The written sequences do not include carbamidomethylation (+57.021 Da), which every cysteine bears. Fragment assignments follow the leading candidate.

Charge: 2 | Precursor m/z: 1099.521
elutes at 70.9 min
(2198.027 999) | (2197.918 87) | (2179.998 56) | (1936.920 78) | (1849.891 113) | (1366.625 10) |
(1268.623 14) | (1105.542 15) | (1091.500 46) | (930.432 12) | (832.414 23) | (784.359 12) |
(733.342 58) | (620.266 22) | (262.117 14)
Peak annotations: 620.266: y5, 733.342: y6 +L, 832.414: y7 +V, 1105.542: y10 +SSV, 1268.623: y11 +Y, 1849.891: y16, 1936.920: y17 +S, 262.117: b2 +NF, 930.432: b8, 1366.625: b12, 784.359: b7-H2O, 2198.027: p
Candidate: NFSPLDQQYSSVVLEDSNR - 90%
Calculated monoisotopic mass: 2197.0287 Da | Backbone bonds with an ion: 7 of 18 | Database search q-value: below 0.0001 | Residues the ladder does not order: N1-F2, P4-Q8, S10-V12, E15-R19

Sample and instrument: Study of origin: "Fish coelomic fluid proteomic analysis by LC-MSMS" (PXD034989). Digested with trypsin. The spectra were recorded on timsTOF Pro.